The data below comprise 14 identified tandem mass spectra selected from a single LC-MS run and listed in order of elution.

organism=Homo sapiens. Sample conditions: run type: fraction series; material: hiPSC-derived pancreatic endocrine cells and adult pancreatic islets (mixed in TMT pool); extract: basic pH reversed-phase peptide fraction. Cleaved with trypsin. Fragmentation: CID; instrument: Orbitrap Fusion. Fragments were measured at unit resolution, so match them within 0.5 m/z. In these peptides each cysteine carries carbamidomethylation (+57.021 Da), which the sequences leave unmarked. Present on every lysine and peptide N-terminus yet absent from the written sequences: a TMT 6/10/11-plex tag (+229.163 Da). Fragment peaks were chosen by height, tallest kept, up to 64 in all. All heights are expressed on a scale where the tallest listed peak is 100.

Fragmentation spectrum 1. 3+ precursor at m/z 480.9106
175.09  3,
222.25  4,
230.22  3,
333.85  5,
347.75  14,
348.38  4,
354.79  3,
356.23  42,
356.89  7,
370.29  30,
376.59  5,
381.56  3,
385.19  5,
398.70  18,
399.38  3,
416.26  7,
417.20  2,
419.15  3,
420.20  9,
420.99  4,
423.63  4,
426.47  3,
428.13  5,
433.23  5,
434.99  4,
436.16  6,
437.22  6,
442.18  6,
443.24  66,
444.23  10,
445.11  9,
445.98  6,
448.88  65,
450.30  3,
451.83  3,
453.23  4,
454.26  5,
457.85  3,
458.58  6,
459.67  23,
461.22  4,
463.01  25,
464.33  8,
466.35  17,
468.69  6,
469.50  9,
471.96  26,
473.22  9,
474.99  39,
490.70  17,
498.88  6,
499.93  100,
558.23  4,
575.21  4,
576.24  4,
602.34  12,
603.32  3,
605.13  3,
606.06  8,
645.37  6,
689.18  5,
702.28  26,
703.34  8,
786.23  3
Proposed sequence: SVWHGSDPNGR (99%)
Formula: C59[13C]4H94N19[15N]O19
Share of listed intensity explained: 47%
Bonds covered: 7 of 10
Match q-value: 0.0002
Source protein: Collagen alpha-1(XVIII) chain (COL18A1, P39060)
Organism: Homo sapiens
Order not shown by the fragments: S1-V2, P8-G10
Peak annotations:
ion	m/z
y1	175.09
b4(2+)	370.29
b5(2+)	398.70
b2	416.26
b2+i	417.20
y8(2+)	420.20
y4	443.24
y4+i	444.23
precursor-H2O(3+)	474.99
b7-H2O(2+)	490.70
b7(2+)	499.93
y5	558.23
b3	602.34
b3+i	603.32
y6	645.37
y7	702.28
y7+i	703.34

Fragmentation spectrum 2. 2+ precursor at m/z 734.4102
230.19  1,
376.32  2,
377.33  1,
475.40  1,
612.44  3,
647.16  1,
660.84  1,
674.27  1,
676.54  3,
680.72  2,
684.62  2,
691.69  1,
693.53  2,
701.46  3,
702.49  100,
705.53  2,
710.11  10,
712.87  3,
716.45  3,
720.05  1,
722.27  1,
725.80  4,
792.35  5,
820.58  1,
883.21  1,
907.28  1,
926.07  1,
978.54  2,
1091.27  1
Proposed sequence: M[Oxidation]IADTSEVK (90%)
Formula: C57[13C]8H112N12[15N]2O21S
Share of listed intensity explained: 7%
Bonds covered: 3 of 8
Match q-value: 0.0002
Source protein: Protein mab-21-like 2 (MAB21L2, Q9Y586)
Organism: Homo sapiens
Order not shown by the fragments: M1-D4, T5-E7
Peak annotations:
ion	m/z
y1	376.32
y2	475.40
b4	676.54
y5	792.35

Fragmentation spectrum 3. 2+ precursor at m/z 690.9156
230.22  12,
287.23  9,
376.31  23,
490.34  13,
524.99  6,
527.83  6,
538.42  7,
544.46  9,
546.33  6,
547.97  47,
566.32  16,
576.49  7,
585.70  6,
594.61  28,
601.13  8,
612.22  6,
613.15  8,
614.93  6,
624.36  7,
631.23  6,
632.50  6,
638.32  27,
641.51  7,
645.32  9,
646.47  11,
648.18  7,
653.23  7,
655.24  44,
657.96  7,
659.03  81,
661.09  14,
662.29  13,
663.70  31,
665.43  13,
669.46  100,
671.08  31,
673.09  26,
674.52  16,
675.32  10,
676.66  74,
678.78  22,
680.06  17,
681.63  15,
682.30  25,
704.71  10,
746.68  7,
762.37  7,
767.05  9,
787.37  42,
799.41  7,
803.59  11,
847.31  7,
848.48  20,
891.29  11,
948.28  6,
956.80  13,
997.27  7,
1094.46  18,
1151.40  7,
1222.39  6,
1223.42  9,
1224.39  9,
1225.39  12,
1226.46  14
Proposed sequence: GPPLPAENK (99%)
Formula: C57[13C]8H107N13[15N]2O17
Share of listed intensity explained: 19%
Bonds covered: 5 of 8
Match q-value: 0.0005
Source protein: Centrosomal protein of 41 kDa (CEP41, Q9BYV8)
Organism: Homo sapiens
Order not shown by the fragments: P2-L4, P5-A6
Peak annotations:
ion	m/z
b1	287.23
y1	376.31
y2	490.34
y8(2+)	547.97
b4-H2O	576.49
b4	594.61
b6	762.37
y5	787.37
b7	891.29
y8	1094.46

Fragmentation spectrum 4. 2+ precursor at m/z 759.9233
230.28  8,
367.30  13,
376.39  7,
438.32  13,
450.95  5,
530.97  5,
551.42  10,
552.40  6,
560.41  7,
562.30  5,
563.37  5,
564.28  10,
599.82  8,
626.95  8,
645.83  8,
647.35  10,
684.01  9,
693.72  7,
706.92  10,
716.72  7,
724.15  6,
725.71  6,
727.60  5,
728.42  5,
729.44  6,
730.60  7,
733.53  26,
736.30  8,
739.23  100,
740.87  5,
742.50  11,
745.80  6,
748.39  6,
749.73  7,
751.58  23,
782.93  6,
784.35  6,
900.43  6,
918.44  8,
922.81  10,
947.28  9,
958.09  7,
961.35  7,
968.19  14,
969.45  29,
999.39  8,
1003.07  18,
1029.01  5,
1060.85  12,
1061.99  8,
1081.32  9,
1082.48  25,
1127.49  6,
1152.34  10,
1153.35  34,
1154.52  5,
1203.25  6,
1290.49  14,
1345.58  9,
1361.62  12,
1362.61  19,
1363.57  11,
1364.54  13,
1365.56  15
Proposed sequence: HALGQYVQAFR (90%)
Formula: C67[13C]4H108N19[15N]O17
Share of listed intensity explained: 11%
Bonds covered: 4 of 10
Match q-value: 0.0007
Source protein: General transcription factor 3C polypeptide 3 (GTF3C3, Q9Y5Q9)
Organism: Homo sapiens
Order not shown by the fragments: G4-Q5, Y6-R11
Peak annotations:
ion	m/z
b1	367.30
b2	438.32
b3	551.42
b5	736.30
y8	968.19
y9	1081.32
y10	1152.34

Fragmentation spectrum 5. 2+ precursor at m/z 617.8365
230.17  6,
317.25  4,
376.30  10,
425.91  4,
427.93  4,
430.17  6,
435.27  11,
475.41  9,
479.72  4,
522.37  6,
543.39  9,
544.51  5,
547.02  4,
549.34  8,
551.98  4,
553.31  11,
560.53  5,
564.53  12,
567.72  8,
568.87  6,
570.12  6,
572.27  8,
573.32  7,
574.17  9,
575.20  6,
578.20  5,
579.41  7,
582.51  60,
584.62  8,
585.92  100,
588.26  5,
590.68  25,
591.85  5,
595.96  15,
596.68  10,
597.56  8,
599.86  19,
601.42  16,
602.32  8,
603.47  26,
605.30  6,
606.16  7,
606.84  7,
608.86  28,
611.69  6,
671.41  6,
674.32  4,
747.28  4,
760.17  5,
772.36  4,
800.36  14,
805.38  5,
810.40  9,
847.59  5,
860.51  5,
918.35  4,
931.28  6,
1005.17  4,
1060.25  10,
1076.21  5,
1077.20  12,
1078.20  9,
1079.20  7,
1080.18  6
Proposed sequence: SILQEMER (90%)
Formula: C49[13C]4H92N13[15N]O17S
Share of listed intensity explained: 14%
Bonds covered: 5 of 7
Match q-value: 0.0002
Source protein: U6 snRNA (guanine-N(2))-methyltransferase THUMPD2 (THUMPD2, Q9BTF0)
Organism: Homo sapiens
Order not shown by the fragments: M6-R8
Peak annotations:
ion	m/z
b1	317.25
b2	430.17
y3	435.27
b3	543.39
precursor-H2O(2+)	608.86
b4	671.41
y5-H2O	674.32
b5	800.36
y6	805.38
y7	918.35

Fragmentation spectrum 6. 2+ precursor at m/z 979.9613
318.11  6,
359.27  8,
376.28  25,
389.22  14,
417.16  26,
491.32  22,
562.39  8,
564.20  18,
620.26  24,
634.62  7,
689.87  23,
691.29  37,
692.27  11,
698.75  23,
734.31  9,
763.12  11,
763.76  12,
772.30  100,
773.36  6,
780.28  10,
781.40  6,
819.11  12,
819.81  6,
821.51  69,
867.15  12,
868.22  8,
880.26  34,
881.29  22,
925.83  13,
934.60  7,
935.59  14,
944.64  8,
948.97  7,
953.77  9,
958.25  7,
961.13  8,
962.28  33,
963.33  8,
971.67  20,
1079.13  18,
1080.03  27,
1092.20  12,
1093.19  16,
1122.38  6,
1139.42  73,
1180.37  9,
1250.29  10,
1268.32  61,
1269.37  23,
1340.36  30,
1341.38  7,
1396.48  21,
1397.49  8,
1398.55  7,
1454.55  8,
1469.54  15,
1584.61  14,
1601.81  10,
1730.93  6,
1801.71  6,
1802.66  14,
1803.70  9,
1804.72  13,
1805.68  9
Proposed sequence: EFCNSPDCSAWK (90%)
Formula: C79[13C]8H129N19[15N]2O26S2
Share of listed intensity explained: 16%
Bonds covered: 5 of 11
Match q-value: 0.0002
Source protein: Nuclear envelope integral membrane protein 1 (NEMP1, O14524)
Organism: Homo sapiens
Order not shown by the fragments: E1-N4, P6-D7, C8-A10
Peak annotations:
ion	m/z
y1	376.28
y2	562.39
b4-NH3	763.12
b4	780.28
b4+i	781.40
b5	867.15
b5+i	868.22
y5	880.26
y5+i	881.29
precursor-NH3(2+)	971.67
b7	1079.13
y7	1092.20

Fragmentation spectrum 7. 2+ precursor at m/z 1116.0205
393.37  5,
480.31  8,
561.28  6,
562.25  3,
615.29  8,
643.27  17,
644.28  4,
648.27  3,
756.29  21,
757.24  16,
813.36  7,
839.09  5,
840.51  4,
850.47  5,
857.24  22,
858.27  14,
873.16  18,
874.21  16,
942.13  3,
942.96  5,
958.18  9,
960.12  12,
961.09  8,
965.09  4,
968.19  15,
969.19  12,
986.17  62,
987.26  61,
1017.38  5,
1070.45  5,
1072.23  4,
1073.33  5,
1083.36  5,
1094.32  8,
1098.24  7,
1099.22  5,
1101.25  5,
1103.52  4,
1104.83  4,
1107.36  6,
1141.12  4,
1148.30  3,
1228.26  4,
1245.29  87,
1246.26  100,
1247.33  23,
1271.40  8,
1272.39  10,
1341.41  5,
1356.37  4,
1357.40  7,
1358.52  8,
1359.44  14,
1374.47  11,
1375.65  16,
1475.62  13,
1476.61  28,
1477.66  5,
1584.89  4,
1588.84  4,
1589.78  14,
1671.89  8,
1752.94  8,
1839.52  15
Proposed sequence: YSYLTEPGMSPQSPCER (99%)
Formula: C93[13C]4H148N23[15N]O32S2
Share of listed intensity explained: 45%
Bonds covered: 9 of 16
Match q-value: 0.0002
Order not shown by the fragments: Y1-Y3, G8-M9, P11-Q12, P14-R17
Peak annotations:
ion	m/z
y4	561.28
a3	615.29
b3	643.27
b3+i	644.28
y5	648.27
b4	756.29
b5	857.24
b5+i	858.27
y7	873.16
y8-H2O	942.13
a6	958.18
y8	960.12
y8+i	961.09
b6-H2O	968.19
b6	986.17
y9-H2O	1073.33
b7	1083.36
y10	1148.30
y11-NH3	1228.26
y11	1245.29
b9	1271.40
y12-H2O	1356.37
y12-NH3	1357.40
b10	1358.52
y12	1374.47
y13	1475.62

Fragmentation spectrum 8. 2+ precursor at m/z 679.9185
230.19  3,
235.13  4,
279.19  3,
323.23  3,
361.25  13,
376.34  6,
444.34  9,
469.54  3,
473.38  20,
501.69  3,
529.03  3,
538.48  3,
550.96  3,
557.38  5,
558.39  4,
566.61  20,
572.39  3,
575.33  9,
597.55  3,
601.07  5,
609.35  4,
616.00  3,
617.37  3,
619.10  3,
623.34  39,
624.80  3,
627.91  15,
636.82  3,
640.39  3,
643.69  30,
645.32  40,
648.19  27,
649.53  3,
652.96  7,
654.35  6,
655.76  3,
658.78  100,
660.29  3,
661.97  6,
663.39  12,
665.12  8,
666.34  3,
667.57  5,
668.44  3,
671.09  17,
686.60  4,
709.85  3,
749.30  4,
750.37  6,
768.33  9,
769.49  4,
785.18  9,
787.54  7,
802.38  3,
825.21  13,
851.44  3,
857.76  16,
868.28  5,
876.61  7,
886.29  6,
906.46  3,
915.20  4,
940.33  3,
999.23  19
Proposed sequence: VDLETVPK (90%)
Formula: C56[13C]8H109N11[15N]2O18
Share of listed intensity explained: 12%
Bonds covered: 6 of 7
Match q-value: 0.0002
Source protein: MAP7 domain-containing protein 3 (MAP7D3, Q8IWC1)
Organism: Homo sapiens
Order not shown by the fragments: V1-D2
Peak annotations:
ion	m/z
y1	376.34
b2	444.34
y2	473.38
b3	557.38
y3	572.39
precursor-H2O(2+)	671.09
b4	686.60
b5	787.54

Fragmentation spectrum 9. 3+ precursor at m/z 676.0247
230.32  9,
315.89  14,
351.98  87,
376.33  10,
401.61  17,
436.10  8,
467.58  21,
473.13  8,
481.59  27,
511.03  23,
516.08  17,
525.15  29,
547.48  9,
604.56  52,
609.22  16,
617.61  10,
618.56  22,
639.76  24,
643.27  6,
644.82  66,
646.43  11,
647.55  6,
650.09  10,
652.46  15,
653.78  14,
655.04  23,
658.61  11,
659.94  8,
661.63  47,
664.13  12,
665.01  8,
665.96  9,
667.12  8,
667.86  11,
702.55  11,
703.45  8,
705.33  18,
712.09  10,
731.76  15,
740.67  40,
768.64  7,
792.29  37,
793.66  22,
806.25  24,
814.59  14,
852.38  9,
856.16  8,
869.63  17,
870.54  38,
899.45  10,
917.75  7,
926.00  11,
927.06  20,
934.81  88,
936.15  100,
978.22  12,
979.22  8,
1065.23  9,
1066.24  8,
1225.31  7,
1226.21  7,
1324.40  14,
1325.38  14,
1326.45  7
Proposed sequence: KDVCSWSTGMQLR (99%)
Formula: C81[13C]8H146N22[15N]2O25S2
Share of listed intensity explained: 33%
Bonds covered: 7 of 12
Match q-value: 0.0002
Source protein: Unconventional myosin-Vb (MYO5B, Q9ULV0)
Organism: Homo sapiens
Order not shown by the fragments: K1-D2, C4-W6, Q11-R13
Peak annotations:
ion	m/z
b2(2+)	351.98
b3(2+)	401.61
y4	547.48
y5 or y10-H2O(2+)	604.56
b7-H2O(2+)	652.46
y11-H2O(2+)	653.78
b7(2+)	661.63
b2	702.55
y6	705.33
b8(2+)	712.09
b9(2+)	740.67
y7	792.29
b10(2+)	806.25
y10	1225.31
y10+i	1226.21
y11	1324.40
y11+i	1325.38

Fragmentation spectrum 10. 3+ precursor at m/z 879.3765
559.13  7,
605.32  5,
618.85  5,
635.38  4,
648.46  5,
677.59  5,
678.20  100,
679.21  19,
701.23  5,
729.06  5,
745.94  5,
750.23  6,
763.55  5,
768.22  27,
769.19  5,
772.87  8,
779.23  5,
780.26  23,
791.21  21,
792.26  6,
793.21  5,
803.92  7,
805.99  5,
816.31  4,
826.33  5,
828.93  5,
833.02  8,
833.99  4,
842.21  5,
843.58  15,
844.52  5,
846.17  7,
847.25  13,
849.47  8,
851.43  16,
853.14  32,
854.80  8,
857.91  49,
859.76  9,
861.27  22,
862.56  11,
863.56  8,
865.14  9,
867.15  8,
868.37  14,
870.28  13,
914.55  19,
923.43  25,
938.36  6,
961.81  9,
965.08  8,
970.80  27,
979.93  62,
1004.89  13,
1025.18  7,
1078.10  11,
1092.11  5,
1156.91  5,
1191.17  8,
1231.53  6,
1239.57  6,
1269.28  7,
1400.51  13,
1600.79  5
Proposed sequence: SNSSYLGSDEMGSGDELPCDMR (90%)
Formula: C102[13C]4H167N28[15N]O43S3
Share of listed intensity explained: 45%
Bonds covered: 9 of 21
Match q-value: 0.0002
Source protein: Phosphatidylinositol 3,4,5-trisphosphate-dependent Rac exchanger 1 protein (PREX1, Q8TCU6)
Organism: Homo sapiens
Order not shown by the fragments: S1-S4, L6-G7, S8-E10, G12-S13, G14-E16, P18-M21
Peak annotations:
ion	m/z
b4	605.32
y11(2+)	618.85
y5	678.20
y5+i	679.21
b5-H2O	750.23
b5	768.22
b5+i	769.19
b13(2+)	772.87
y6	791.21
b16-H2O(2+)	914.55
b16(2+)	923.43
b7	938.36
b17-H2O(2+)	970.80
b17(2+)	979.93
b20-H2O(2+)	1156.91
b21(2+)	1231.53
b10	1269.28
b11	1400.51

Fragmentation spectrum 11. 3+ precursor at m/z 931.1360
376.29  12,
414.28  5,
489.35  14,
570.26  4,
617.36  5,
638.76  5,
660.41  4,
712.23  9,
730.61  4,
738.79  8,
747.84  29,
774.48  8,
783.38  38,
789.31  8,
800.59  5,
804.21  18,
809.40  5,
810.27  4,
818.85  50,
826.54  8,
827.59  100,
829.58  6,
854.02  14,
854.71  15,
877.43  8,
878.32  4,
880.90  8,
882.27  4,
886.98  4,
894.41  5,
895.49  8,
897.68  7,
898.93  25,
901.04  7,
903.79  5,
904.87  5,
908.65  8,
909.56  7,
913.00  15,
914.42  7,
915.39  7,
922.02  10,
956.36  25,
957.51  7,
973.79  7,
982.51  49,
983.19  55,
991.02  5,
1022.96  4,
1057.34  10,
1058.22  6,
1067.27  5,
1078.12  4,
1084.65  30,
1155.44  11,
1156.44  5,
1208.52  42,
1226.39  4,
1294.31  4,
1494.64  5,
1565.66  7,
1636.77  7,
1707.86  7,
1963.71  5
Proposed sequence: SDVEESDSSEEAAAAQEPLQLK (99%)
Formula: C111[13C]8H193N27[15N]2O47
Share of listed intensity explained: 56%
Bonds covered: 13 of 21
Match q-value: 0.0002
Source protein: Ceramide synthase 4 (CERS4, Q9HA82)
Organism: Homo sapiens
Order not shown by the fragments: S1-E4, S6-D7, S8-E11, Q16-E17
Peak annotations:
ion	m/z
y1	376.29
y2	489.35
y3	617.36
b4	660.41
b11(2+)	712.23
y4	730.61
b12-H2O(2+)	738.79
b12(2+)	747.84
b13-H2O(2+)	774.48
b13(2+)	783.38
b5	789.31
b14(2+)	818.85
y5	827.59
b15(2+)	854.71
y15(2+)	901.04
b17(2+)	983.19
y7	1084.65
b21(2+)	1208.52
b12	1494.64
b13	1565.66
b14	1636.77
b15	1707.86

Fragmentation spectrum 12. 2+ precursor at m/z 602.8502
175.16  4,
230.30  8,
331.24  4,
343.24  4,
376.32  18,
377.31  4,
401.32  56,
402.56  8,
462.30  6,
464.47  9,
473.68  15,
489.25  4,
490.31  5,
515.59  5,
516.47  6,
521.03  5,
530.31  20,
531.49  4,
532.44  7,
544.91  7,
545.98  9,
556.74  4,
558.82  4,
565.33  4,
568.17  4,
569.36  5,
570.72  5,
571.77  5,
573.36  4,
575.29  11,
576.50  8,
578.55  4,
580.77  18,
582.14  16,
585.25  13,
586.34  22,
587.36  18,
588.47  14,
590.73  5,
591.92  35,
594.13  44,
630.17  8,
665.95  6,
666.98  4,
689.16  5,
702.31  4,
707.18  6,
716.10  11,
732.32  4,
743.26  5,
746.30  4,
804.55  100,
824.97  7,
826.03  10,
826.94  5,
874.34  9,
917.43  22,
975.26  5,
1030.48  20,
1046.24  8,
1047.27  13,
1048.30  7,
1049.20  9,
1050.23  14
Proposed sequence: TMLNDLLR (99%)
Formula: C49[13C]4H94N13[15N]O15S
Share of listed intensity explained: 40%
Bonds covered: 7 of 7
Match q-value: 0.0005
Source protein: Leucine-zipper-like transcriptional regulator 1 (LZTR1, Q8N653)
Organism: Homo sapiens
Order not shown by the fragments: none
Peak annotations:
ion	m/z
y1	175.16
b1	331.24
y3	401.32
b2	462.30
b3	575.29
precursor-H2O(2+)	594.13
y5	630.17
b4	689.16
y6	743.26
b5	804.55
y7	874.34
b6	917.43
b7	1030.48

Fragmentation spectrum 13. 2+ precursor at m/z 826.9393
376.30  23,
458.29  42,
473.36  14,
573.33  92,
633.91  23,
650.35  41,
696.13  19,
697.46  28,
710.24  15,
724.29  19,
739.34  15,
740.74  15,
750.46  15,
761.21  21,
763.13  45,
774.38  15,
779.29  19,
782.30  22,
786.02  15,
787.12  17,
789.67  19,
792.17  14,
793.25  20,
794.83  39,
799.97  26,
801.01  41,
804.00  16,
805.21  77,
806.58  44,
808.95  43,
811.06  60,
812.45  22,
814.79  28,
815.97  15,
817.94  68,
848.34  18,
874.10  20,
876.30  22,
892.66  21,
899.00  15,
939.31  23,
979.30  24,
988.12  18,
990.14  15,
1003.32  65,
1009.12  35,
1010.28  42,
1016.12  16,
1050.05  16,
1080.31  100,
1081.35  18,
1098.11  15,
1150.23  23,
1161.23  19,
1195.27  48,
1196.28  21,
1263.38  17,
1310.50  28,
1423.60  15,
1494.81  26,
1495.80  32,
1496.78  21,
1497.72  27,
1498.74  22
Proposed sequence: LDDTSLEFLQSR (99%)
Formula: C69[13C]4H118N17[15N]O25
Share of listed intensity explained: 33%
Bonds covered: 8 of 11
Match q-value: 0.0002
Source protein: F-box/LRR-repeat protein 4 (FBXL4, Q9UKA2)
Organism: Homo sapiens
Order not shown by the fragments: F8-L9, Q10-R12
Peak annotations:
ion	m/z
b2	458.29
b3	573.33
y5	650.35
b5	761.21
y6	779.29
precursor-H2O(2+)	817.94
y8	979.30
b7	1003.32
y9	1080.31
y9+i	1081.35
y10	1195.27
y10+i	1196.28
b9	1263.38
y11	1310.50

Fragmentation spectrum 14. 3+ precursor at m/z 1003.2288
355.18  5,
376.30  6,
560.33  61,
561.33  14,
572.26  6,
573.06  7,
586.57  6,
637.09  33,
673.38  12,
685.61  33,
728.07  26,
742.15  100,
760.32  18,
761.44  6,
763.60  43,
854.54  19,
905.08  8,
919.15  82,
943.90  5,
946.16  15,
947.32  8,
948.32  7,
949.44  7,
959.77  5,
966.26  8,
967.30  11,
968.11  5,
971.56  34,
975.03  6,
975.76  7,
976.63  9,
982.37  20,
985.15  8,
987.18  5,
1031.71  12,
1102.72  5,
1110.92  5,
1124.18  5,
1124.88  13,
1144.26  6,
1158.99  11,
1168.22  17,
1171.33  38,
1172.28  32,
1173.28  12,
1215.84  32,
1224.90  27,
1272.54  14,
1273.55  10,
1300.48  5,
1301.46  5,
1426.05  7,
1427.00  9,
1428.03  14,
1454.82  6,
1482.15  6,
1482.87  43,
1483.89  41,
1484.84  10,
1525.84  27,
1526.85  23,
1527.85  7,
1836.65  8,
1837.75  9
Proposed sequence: EAVQKEEPIPQEPQWSLPSK (99%)
Formula: C128[13C]12H222N29[15N]3O40
Share of listed intensity explained: 73%
Bonds covered: 12 of 19
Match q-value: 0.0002
Source protein: MAP7 domain-containing protein 1 (MAP7D1, Q3KQU3)
Organism: Homo sapiens
Order not shown by the fragments: E1-E6, P10-Q11, P18-S19
Peak annotations:
ion	m/z
y1	376.30
y3	560.33
y3+i	561.33
b6(2+)	572.26
b7(2+)	637.09
y4	673.38
b8(2+)	685.61
b9(2+)	742.15
y5	760.32
y5+i	761.44
y11(2+)	763.60
b11(2+)	854.54
b12(2+)	919.15
y6	946.16
y6+i	947.32
b13(2+)	967.30
b14(2+)	1031.71
b15(2+)	1124.88
b16-H2O(2+)	1158.99
b16(2+)	1168.22
y8	1171.33
y8+i	1172.28
b17(2+)	1224.90
b7	1272.54
b7+i	1273.55
y9	1300.48
y9+i	1301.46
a9	1454.82
b9	1482.87
b9+i	1483.89
y11	1525.84
y11+i	1526.85
b12	1836.65
b12+i	1837.75